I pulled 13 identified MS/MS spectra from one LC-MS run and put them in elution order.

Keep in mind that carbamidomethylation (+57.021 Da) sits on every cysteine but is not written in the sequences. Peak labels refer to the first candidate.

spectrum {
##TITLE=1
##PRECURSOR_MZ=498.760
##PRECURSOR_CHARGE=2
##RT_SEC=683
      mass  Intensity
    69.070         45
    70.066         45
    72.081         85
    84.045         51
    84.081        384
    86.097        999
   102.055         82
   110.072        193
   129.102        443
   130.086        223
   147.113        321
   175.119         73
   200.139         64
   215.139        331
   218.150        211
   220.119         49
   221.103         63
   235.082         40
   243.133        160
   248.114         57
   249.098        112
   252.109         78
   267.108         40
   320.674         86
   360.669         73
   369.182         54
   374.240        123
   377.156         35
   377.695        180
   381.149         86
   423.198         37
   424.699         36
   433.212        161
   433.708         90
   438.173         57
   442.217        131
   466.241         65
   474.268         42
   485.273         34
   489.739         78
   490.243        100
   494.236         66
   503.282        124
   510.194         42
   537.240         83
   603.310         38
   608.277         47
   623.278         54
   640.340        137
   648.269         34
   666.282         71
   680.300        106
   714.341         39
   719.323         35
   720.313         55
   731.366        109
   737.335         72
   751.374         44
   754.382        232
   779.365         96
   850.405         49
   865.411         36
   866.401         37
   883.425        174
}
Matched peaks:
| m/z | ion |
|---|---|
| 72.081 | imm V |
| 84.045 | imm E-H2O |
| 84.081 | imm K-NH3 |
| 86.097 | imm L/I |
| 102.055 | imm E |
| 110.072 | imm H |
| 129.102 | y1-H2O |
| 130.086 | y1-NH3 |
| 147.113 | y1 |
| 200.139 | y2-H2O |
| 215.139 | a2 |
| 218.150 | y2 |
| 243.133 | b2 |
| 249.098 | int HE-H2O |
| 252.109 | int NH |
| 267.108 | int HE |
| 320.674 | y6 2+ |
| 369.182 | y7-NH3 2+ |
| 374.240 | y4 |
| 377.695 | y7 2+ |
| 381.149 | int ENH |
| 423.198 | int HEGV |
| 433.212 | y8-H2O 2+ |
| 433.708 | y8-NH3 2+ |
| 438.173 | int NHEG |
| 442.217 | y8 2+ |
| 466.241 | a4 |
| 485.273 | y5-H2O |
| 490.243 | precursor-NH3 2+ |
| 494.236 | b4 |
| 503.282 | y5 |
| 510.194 | int ENHE |
| 623.278 | b5 |
| 640.340 | y6 |
| 680.300 | b6 |
| 751.374 | a7 |
| 754.382 | y7 |
| 779.365 | b7 |
| 850.405 | b8 |
| 865.411 | y8-H2O |
| 866.401 | y8-NH3 |
| 883.425 | y8 |
Leading candidate: IENHEGVAK, confident
Calculated mass: 995.5036 Da
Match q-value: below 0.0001
Measured neutral mass: 995.505 Da

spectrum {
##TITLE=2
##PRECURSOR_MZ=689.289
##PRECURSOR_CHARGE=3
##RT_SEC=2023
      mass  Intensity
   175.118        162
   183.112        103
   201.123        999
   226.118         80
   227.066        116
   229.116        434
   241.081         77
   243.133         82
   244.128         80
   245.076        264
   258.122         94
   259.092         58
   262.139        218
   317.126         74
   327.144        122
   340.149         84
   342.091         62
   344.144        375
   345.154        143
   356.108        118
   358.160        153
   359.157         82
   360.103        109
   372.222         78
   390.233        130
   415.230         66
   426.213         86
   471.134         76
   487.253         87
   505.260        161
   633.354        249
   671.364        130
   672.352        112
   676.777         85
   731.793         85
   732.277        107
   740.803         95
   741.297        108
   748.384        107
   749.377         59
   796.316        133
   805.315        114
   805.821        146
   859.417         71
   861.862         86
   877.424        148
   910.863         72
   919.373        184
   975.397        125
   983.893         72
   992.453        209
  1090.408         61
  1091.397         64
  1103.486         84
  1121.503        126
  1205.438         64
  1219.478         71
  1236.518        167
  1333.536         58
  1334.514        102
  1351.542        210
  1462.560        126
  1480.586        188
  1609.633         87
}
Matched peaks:
| m/z | ion |
|---|---|
| 201.123 | a2 |
| 227.066 | int ED-H2O |
| 229.116 | b2 |
| 241.081 | int EE-H2O |
| 243.133 | int LE |
| 244.128 | y2-H2O |
| 245.076 | int ED |
| 259.092 | int EE |
| 262.139 | y2 |
| 340.149 | int EDL-H2O |
| 342.091 | int EDD-H2O |
| 344.144 | b3 |
| 358.160 | int EDL |
| 359.157 | int DKD |
| 360.103 | int EDD |
| 372.222 | y3-H2O |
| 390.233 | y3 |
| 487.253 | y4-H2O |
| 505.260 | y4 |
| 633.354 | y5 |
| 731.793 | y12-H2O 2+ |
| 732.277 | y12-NH3 2+ |
| 740.803 | y12 2+ |
| 748.384 | y6 |
| 796.316 | y13-H2O 2+ |
| 805.315 | y13 2+ |
| 805.821 | y13 2+ iso1 |
| 859.417 | y7-H2O |
| 861.862 | y14 2+ |
| 877.424 | y7 |
| 910.863 | y15-NH3 2+ |
| 919.373 | y15 2+ |
| 983.893 | y16 2+ |
| 992.453 | y8 |
| 1103.486 | y9-H2O |
| 1236.518 | y10 |
| 1333.536 | y11-H2O |
| 1334.514 | y11-NH3 |
| 1351.542 | y11 |
| 1480.586 | y12 |
| 1609.633 | y13 |
Leading candidate: VEDLEEDDEDEDKDKDK, confident
Calculated mass: 2064.8495 Da
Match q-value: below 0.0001
Measured neutral mass: 2064.845 Da

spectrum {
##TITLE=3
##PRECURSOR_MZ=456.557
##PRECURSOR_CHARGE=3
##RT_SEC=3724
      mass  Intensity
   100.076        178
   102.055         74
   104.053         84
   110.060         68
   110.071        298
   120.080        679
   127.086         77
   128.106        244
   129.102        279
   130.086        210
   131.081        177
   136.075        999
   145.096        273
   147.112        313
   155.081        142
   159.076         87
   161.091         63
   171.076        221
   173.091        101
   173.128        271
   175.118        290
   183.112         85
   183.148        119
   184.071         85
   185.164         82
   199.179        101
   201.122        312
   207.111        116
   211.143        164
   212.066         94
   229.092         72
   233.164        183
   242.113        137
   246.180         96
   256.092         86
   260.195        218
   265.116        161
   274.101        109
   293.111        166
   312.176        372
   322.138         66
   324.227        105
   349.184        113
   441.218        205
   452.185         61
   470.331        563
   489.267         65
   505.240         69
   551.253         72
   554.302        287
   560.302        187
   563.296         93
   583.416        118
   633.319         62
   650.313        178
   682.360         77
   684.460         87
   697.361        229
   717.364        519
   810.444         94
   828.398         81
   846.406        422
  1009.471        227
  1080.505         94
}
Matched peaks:
| m/z | ion |
|---|---|
| 102.055 | imm E |
| 110.071 | imm H |
| 136.075 | imm Y |
| 173.128 | a2 |
| 175.118 | y1 |
| 183.112 | b2-H2O |
| 201.122 | b2 |
| 312.176 | y2 |
| 322.138 | int SAY |
| 441.218 | y3 |
| 505.240 | y7 2+ |
| 554.302 | y4 |
| 717.364 | y5 |
| 828.398 | y6-H2O |
| 846.406 | y6 |
| 1009.471 | y7 |
| 1080.505 | y8 |
Leading candidate: VTSAYEYLEHR, confident
Calculated mass: 1366.6517 Da
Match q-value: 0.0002
Measured neutral mass: 1366.649 Da

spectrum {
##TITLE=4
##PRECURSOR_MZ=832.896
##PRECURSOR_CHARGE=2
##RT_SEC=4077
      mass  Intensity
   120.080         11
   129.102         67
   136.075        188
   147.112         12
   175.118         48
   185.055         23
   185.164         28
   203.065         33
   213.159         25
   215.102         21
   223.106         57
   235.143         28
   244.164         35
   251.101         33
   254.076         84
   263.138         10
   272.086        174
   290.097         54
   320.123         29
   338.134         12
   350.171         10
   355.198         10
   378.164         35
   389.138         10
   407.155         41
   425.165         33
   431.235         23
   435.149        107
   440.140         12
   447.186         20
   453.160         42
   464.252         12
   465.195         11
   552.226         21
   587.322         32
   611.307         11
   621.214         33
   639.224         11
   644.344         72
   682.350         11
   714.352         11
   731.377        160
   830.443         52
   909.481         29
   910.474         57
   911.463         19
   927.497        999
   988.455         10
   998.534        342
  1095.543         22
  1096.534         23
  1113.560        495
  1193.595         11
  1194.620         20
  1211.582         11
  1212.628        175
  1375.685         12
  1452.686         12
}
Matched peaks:
| m/z | ion |
|---|---|
| 136.075 | imm Y |
| 175.118 | y1 |
| 185.055 | b2-H2O |
| 203.065 | b2 |
| 215.102 | int VD |
| 223.106 | int SY-CO |
| 235.143 | int YV-CO |
| 251.101 | int SY |
| 263.138 | int YV |
| 272.086 | b3-H2O |
| 290.097 | b3 |
| 320.123 | int SSY-H2O |
| 338.134 | int SSY |
| 350.171 | int SYV |
| 355.198 | int APVS |
| 378.164 | int YVD |
| 425.165 | a4 |
| 431.235 | y4 |
| 435.149 | b4-H2O |
| 453.160 | b4 |
| 464.252 | y10 2+ |
| 465.195 | int SYVD |
| 552.226 | b5 |
| 587.322 | y6 |
| 644.344 | y7 |
| 714.352 | y8-NH3 |
| 731.377 | y8 |
| 830.443 | y9 |
| 909.481 | y10-H2O |
| 910.474 | y10-NH3 |
| 927.497 | y10 |
| 998.534 | y11 |
| 1095.543 | y12-H2O |
| 1096.534 | y12-NH3 |
| 1113.560 | y12 |
| 1194.620 | y13-H2O |
| 1212.628 | y13 |
| 1375.685 | y14 |
Leading candidate: DSSYVDAPVSGGVNAAR, confident
Calculated mass: 1663.7802 Da
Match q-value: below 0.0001
Measured neutral mass: 1663.777 Da

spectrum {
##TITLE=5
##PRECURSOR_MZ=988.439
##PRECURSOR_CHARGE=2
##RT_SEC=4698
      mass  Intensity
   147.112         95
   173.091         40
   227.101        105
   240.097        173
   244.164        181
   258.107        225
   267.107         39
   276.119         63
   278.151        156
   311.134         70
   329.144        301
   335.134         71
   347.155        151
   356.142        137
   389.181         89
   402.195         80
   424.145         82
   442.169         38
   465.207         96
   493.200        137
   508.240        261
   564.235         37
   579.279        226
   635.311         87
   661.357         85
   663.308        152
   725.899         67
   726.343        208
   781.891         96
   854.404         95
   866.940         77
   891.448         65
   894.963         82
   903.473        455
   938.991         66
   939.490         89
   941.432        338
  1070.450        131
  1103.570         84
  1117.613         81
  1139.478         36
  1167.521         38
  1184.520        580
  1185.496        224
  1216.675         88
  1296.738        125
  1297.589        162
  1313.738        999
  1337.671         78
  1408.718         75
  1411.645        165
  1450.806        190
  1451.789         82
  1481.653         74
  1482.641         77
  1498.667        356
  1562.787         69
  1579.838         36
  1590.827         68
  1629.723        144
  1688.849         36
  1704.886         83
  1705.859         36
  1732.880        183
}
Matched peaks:
| m/z | ion |
|---|---|
| 147.112 | y1 |
| 173.091 | int TA |
| 258.107 | b3-H2O |
| 276.119 | b3 |
| 278.151 | y2 |
| 329.144 | b4-H2O |
| 347.155 | b4 |
| 389.181 | y3-H2O |
| 508.240 | y4 |
| 579.279 | y5 |
| 726.343 | y6 |
| 854.404 | y7 |
| 941.432 | y8 |
| 1184.520 | y10 |
| 1297.589 | y11 |
| 1411.645 | y12 |
| 1481.653 | y13-NH3 |
| 1498.667 | y13 |
| 1629.723 | y14 |
Leading candidate: SSTAMSNINESQFATEMK, confident
Calculated mass: 1974.8663 Da
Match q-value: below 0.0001
Measured neutral mass: 1974.863 Da

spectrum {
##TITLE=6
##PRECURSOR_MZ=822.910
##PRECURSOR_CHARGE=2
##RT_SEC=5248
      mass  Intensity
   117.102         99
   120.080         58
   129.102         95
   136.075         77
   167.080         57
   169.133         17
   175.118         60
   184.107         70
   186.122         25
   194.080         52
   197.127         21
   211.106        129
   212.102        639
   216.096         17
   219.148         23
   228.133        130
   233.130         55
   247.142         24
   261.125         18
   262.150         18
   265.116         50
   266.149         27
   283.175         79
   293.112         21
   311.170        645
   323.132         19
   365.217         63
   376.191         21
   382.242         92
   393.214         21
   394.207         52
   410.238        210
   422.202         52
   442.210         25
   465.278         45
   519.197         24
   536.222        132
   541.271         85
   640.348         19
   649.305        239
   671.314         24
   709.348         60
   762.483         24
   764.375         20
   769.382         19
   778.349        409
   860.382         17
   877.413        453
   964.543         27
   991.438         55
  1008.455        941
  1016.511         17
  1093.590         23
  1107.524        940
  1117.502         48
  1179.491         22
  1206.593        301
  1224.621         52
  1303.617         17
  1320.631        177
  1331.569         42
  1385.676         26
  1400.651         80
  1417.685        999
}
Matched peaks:
| m/z | ion |
|---|---|
| 175.118 | y1 |
| 184.107 | int PN-CO |
| 211.106 | b2-NH3 |
| 212.102 | int PN |
| 228.133 | b2 |
| 262.150 | y2 |
| 311.170 | int PNV |
| 376.191 | y3 |
| 410.238 | int PNVV |
| 422.202 | b4-NH3 |
| 519.197 | y4-NH3 |
| 536.222 | y4 |
| 640.348 | int PNVVMV |
| 649.305 | y5 |
| 709.348 | y12 2+ |
| 764.375 | y13-H2O 2+ |
| 778.349 | y6 |
| 860.382 | y7-NH3 |
| 877.413 | y7 |
| 991.438 | y8-NH3 |
| 1008.455 | y8 |
| 1107.524 | y9 |
| 1206.593 | y10 |
| 1303.617 | y11-NH3 |
| 1320.631 | y11 |
| 1400.651 | y12-NH3 |
| 1417.685 | y12 |
Leading candidate: VQPNVVMVELCNSR, confident
Calculated mass: 1643.8123 Da
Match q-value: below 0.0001
Measured neutral mass: 1643.805 Da

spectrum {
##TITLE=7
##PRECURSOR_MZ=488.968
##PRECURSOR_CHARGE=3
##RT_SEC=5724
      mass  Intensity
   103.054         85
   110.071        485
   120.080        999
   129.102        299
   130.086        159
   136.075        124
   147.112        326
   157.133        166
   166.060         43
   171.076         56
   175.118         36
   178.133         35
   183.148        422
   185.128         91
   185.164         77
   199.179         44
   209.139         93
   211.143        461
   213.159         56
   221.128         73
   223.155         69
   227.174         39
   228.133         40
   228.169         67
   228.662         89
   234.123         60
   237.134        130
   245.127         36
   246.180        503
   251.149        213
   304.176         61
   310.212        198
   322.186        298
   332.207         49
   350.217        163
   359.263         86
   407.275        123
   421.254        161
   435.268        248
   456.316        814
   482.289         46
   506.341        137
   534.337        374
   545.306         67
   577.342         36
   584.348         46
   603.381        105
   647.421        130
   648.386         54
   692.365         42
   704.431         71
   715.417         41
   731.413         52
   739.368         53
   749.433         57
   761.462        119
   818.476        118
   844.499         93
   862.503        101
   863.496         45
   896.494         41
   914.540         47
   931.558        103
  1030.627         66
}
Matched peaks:
| m/z | ion |
|---|---|
| 110.071 | imm H |
| 120.080 | imm F |
| 129.102 | y1-H2O |
| 130.086 | y1-NH3 |
| 147.112 | y1 |
| 157.133 | a2 |
| 183.148 | int PI-CO |
| 185.128 | b2 |
| 185.164 | int VL-CO |
| 209.139 | int HV-CO |
| 211.143 | int PI |
| 213.159 | int VL |
| 223.155 | int LH-CO |
| 228.133 | int LN |
| 228.169 | y2-H2O |
| 228.662 | y4 2+ |
| 237.134 | int HV |
| 245.127 | int FP |
| 246.180 | y2 |
| 251.149 | int LH |
| 310.212 | int PIV |
| 322.186 | int ALH |
| 350.217 | int LHV |
| 359.263 | y3 |
| 407.275 | a4 |
| 421.254 | int ALHV |
| 435.268 | b4 |
| 456.316 | y4 |
| 506.341 | a5 |
| 534.337 | b5 |
| 545.306 | b10-NH3 2+ |
| 584.348 | y10 2+ |
| 603.381 | y5 |
| 647.421 | b6 |
| 704.431 | y6 |
| 761.462 | b7 |
| 818.476 | y7 |
| 844.499 | b8-H2O |
| 862.503 | b8 |
| 931.558 | y8 |
| 1030.627 | y9 |
Leading candidate: LALHVLNTFPIVK, confident
Calculated mass: 1463.8864 Da
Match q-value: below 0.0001
Measured neutral mass: 1463.882 Da

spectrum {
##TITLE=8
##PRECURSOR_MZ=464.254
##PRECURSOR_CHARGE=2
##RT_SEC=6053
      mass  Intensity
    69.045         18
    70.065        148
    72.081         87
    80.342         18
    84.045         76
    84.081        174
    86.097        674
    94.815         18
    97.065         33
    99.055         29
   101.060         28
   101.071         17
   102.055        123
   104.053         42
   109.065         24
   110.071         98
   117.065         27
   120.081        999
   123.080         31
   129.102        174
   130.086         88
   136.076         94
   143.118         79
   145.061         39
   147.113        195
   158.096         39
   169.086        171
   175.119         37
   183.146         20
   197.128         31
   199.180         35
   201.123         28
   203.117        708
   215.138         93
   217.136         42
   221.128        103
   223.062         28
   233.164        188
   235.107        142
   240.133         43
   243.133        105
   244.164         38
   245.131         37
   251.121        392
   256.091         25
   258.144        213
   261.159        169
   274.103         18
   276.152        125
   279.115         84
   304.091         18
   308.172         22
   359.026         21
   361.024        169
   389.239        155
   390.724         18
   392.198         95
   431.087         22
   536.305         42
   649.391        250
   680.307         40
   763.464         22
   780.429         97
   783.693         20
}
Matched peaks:
| m/z | ion |
|---|---|
| 84.045 | imm E-H2O |
| 84.081 | imm K-NH3 |
| 86.097 | imm L/I |
| 102.055 | imm E |
| 104.053 | imm M |
| 120.081 | imm F |
| 129.102 | y1-H2O |
| 130.086 | y1-NH3 |
| 147.113 | y1 |
| 215.138 | int IE-CO |
| 217.136 | int ML-CO |
| 233.164 | int LF-CO |
| 243.133 | int IE |
| 245.131 | int ML |
| 251.121 | a2 |
| 258.144 | y2-H2O |
| 261.159 | int LF |
| 276.152 | y2 |
| 279.115 | b2 |
| 389.239 | y3 |
| 390.724 | y6 2+ |
| 392.198 | b3 |
| 536.305 | y4 |
| 649.391 | y5 |
| 780.429 | y6 |
Leading candidate: FMLFIEK, confident
Calculated mass: 926.4936 Da
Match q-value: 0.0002
Measured neutral mass: 926.493 Da

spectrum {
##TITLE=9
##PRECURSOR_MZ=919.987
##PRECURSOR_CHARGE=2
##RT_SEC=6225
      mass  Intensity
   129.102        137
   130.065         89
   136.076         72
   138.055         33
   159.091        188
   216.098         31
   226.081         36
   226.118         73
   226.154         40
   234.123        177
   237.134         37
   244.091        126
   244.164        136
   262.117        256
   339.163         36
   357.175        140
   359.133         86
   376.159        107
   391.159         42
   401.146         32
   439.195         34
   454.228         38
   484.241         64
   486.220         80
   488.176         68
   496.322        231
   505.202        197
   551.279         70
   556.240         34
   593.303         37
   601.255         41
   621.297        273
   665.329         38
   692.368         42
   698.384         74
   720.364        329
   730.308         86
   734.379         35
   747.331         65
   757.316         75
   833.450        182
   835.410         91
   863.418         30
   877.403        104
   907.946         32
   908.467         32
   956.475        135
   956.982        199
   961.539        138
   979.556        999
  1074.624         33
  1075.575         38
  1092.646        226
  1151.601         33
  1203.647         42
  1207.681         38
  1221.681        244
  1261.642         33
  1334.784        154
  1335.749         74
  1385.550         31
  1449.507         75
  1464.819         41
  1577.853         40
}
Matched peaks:
| m/z | ion |
|---|---|
| 129.102 | y1-H2O |
| 216.098 | int NE-CO |
| 226.081 | int NE-H2O |
| 234.123 | a2 |
| 237.134 | int HV |
| 244.091 | int NE |
| 262.117 | b2 |
| 339.163 | int NEL-H2O |
| 357.175 | int NEL |
| 359.133 | b3-NH3 |
| 376.159 | b3 |
| 391.159 | int FNE |
| 439.195 | int SDHV |
| 484.241 | int PLASD |
| 486.220 | int NELE |
| 488.176 | b4-NH3 |
| 496.322 | y4 |
| 505.202 | b4 |
| 601.255 | b5-NH3 |
| 621.297 | int PLASDH |
| 698.384 | y6 |
| 730.308 | b6-NH3 |
| 747.331 | b6 |
| 961.539 | y9-H2O |
| 979.556 | y9 |
| 1074.624 | y10-H2O |
| 1092.646 | y10 |
| 1221.681 | y11 |
| 1334.784 | y12 |
| 1577.853 | y14 |
Leading candidate: NFNELEIPLASDHVLK, confident
Calculated mass: 1837.9574 Da
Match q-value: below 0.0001
Measured neutral mass: 1837.959 Da

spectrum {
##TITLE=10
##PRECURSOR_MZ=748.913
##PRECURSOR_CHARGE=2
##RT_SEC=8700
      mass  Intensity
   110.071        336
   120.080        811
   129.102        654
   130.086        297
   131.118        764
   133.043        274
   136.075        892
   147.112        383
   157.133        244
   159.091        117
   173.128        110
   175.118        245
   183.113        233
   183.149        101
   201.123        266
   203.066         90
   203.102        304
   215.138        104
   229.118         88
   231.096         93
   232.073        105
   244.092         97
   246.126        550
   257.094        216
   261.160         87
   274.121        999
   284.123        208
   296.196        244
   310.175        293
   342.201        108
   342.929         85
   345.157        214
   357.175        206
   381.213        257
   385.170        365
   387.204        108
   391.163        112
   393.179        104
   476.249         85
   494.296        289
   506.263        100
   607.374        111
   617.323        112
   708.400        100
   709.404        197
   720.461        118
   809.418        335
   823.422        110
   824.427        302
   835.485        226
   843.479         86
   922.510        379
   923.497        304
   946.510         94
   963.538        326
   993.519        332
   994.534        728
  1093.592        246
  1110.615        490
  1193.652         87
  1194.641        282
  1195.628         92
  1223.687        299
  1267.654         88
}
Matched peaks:
| m/z | ion |
|---|---|
| 120.080 | imm F |
| 129.102 | y1-H2O |
| 130.086 | y1-NH3 |
| 133.043 | imm C(cam) |
| 136.075 | imm Y |
| 147.112 | y1 |
| 201.123 | int DL-CO |
| 229.118 | int DL |
| 244.092 | int QD |
| 246.126 | a2 |
| 261.160 | int LF |
| 274.121 | b2 |
| 310.175 | y2 |
| 342.201 | int DLL |
| 357.175 | int QDL |
| 381.213 | y3 |
| 387.204 | b3 |
| 494.296 | y4 |
| 607.374 | y5 |
| 720.461 | y6 |
| 835.485 | y7 |
| 946.510 | y8-NH3 |
| 963.538 | y8 |
| 1093.592 | y9-NH3 |
| 1110.615 | y9 |
| 1223.687 | y10 |
Leading candidate: LCLFQDLLLAYK, confident
Calculated mass: 1495.8109 Da
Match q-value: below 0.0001
Measured neutral mass: 1495.811 Da

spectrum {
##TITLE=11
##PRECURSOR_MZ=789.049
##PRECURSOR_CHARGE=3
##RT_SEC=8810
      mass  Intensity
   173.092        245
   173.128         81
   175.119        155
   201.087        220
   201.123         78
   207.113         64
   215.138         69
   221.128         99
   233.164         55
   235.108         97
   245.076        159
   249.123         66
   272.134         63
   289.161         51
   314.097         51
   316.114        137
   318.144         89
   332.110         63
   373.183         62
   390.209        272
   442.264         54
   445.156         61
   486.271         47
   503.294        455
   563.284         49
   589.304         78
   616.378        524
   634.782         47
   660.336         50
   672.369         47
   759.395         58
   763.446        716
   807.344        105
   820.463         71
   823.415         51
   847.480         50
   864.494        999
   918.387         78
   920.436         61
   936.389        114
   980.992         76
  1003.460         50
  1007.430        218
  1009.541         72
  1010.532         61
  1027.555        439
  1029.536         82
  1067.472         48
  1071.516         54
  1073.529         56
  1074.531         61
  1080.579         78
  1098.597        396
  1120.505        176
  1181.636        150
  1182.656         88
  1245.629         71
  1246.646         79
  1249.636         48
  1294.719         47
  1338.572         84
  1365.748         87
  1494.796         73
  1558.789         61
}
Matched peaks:
| m/z | ion |
|---|---|
| 173.092 | a2 |
| 175.119 | y1 |
| 201.087 | b2 |
| 207.113 | int SF-CO |
| 215.138 | int LT |
| 221.128 | int TF-CO |
| 235.108 | int SF |
| 245.076 | int ED |
| 249.123 | int TF |
| 272.134 | y2-NH3 |
| 289.161 | y2 |
| 314.097 | int DES-H2O |
| 316.114 | b3 |
| 332.110 | int DES |
| 373.183 | y3-NH3 |
| 390.209 | y3 |
| 442.264 | int KEAL |
| 445.156 | b4 |
| 486.271 | y4-NH3 |
| 503.294 | y4 |
| 616.378 | y5 |
| 763.446 | y6 |
| 807.344 | b7 |
| 864.494 | y7 |
| 918.387 | b8-H2O |
| 936.389 | b8 |
| 1007.430 | b9 |
| 1009.541 | y8-H2O |
| 1010.532 | y8-NH3 |
| 1027.555 | y8 |
| 1080.579 | y9-H2O |
| 1098.597 | y9 |
| 1120.505 | b10 |
| 1181.636 | y10-CH4SO |
| 1245.629 | y10 |
| 1294.719 | y11-CH4SO |
| 1365.748 | y12-CH4SO |
| 1494.796 | y13-CH4SO |
| 1558.789 | y13 |
Leading candidate: AEDESFKEALM[Oxidation]AYTFLLTNR, confident
Calculated mass: 2364.1308 Da
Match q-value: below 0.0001
Measured neutral mass: 2364.125 Da

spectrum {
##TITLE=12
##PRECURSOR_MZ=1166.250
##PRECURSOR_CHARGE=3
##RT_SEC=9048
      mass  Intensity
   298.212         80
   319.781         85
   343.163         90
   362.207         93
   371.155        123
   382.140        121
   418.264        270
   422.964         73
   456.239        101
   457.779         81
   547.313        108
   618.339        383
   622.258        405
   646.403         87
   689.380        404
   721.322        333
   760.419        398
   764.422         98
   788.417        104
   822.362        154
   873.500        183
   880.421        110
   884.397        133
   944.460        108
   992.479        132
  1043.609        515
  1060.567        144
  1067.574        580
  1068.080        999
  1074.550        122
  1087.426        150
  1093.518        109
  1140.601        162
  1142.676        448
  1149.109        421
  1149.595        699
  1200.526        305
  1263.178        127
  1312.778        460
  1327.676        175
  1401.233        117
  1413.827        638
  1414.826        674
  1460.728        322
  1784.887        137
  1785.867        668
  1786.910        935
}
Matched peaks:
| m/z | ion |
|---|---|
| 298.212 | int LLA |
| 343.163 | int AAAE |
| 371.155 | int PSAD |
| 382.140 | int FSM[Oxidation] |
| 418.264 | y4 |
| 547.313 | y5 |
| 618.339 | y6 |
| 622.258 | int PSADNH |
| 689.380 | y7 |
| 760.419 | y8 |
| 873.500 | y9 |
| 1043.609 | y11 |
| 1067.574 | y22 2+ |
| 1068.080 | y22 2+ iso1 |
| 1087.426 | b9 |
| 1140.601 | y23-NH3 2+ |
| 1142.676 | y12 |
| 1149.109 | y23 2+ |
| 1200.526 | b10 |
| 1312.778 | y14 |
| 1413.827 | y15 |
| 1414.826 | y15 iso1 |
Leading candidate: LDSFSM[Oxidation]FENIYPSADNHVTGIVGLLAAAEALSK, fairly confident
Calculated mass: 3495.7232 Da
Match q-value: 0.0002
Measured neutral mass: 3495.728 Da

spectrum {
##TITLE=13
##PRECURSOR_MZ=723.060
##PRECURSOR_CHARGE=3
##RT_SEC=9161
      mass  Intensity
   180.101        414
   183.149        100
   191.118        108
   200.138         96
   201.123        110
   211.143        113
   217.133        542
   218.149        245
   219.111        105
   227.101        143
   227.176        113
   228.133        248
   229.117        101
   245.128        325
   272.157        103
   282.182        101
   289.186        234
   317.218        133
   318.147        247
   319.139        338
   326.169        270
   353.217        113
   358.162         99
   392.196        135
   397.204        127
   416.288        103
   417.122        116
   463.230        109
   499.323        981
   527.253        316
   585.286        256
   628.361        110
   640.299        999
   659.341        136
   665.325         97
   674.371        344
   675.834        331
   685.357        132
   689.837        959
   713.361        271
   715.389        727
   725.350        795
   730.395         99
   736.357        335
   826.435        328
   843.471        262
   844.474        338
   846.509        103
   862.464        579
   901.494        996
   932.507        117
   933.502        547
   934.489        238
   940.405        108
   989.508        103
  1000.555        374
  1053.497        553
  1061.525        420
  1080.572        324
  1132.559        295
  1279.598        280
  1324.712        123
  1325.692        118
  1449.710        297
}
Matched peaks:
| m/z | ion |
|---|---|
| 200.138 | y2-H2O |
| 201.123 | y2-NH3 |
| 218.149 | y2 |
| 272.157 | y3-NH3 |
| 282.182 | int ALP |
| 289.186 | y3 |
| 319.139 | b3 |
| 353.217 | int PIAA |
| 392.196 | int PFF |
| 463.230 | int PFFA |
| 499.323 | y5 |
| 628.361 | y6 |
| 659.341 | b6 |
| 713.361 | b7-NH3 |
| 715.389 | y7 |
| 730.395 | b7 |
| 826.435 | b8-NH3 |
| 843.471 | b8 |
| 862.464 | y8 |
| 933.502 | y9 |
| 1080.572 | y10 |
Leading candidate: NGFLNLALPFFAFSEPIAAK, confident
Calculated mass: 2166.1514 Da
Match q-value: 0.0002
Measured neutral mass: 2166.158 Da

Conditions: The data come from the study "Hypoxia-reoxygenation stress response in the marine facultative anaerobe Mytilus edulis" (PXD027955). In terms of species, the sample is from Mytilus edulis. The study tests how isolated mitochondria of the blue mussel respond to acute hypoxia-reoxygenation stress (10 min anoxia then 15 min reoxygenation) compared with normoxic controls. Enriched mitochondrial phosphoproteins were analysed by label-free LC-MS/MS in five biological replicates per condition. The sample: material: digestive gland mitochondria; extract: phosphoprotein enrichment; treatment: hypoxia-reoxygenation (10 min anoxia, 15 min reoxygenation). The enzyme used for digestion was trypsin. Measured on Q Exactive.